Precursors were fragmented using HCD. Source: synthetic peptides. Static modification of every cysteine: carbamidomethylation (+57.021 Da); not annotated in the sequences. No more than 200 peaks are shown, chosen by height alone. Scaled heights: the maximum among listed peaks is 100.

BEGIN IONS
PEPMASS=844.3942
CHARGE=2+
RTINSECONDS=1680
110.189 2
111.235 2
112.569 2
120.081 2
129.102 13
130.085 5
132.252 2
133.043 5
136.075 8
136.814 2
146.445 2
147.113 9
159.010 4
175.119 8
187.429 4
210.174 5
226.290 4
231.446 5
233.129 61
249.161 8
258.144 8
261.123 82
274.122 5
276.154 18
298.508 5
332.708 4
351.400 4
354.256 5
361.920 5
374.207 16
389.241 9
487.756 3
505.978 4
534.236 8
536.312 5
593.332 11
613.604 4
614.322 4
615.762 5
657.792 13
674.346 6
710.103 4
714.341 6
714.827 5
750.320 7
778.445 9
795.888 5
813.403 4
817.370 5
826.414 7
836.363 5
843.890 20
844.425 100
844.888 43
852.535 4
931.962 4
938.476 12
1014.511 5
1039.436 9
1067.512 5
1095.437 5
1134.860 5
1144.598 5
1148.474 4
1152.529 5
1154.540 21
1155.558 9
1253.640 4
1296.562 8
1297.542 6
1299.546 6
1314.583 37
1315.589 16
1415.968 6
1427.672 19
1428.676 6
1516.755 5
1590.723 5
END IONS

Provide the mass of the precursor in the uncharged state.
Neutral mass: 1686.774 Da; formula: (m/z − 1.00728) × 2.

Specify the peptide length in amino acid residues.
14 residues.

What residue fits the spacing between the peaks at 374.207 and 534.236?
Gap: 160.029 | Match: cysteine (C) with carbamidomethylation | Residue mass: 160.031

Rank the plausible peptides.
PYICSECGKGFIEK
Estimated probability: 0.99

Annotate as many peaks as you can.
imm F: 120.081
y1-H2O: 129.102
y1-NH3: 130.085
imm C(cam): 133.043
imm Y: 136.075
y1: 147.113
a2: 233.129
y2-H2O: 258.144
b2: 261.123
internal IC: 274.122
y2: 276.154
b3: 374.207
y3: 389.241
b4: 534.236
y4: 536.312
y5: 593.332
y11(2+): 657.792
y12(2+): 714.341
b6: 750.320
y7: 778.445
y8: 938.476
y9: 1067.512
y10: 1154.540
y11-H2O: 1296.562
y11-NH3: 1297.542
b11: 1299.546
y11: 1314.583
y11 isotope: 1315.589
y12: 1427.672
y12 isotope: 1428.676
y13: 1590.723

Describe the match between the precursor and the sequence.
Calculated m/z: 844.3946; error: -0.4 ppm.

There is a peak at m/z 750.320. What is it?
The peak at m/z 750.320 is the ion b6, which here means the first 6 residues (PYICSE), charge 1+.

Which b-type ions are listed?
b2, b3, b4, b6 and b11.

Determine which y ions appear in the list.
y1, y2, y3, y4, y5, y7, y8, y9, y10, y11, y12 and y13.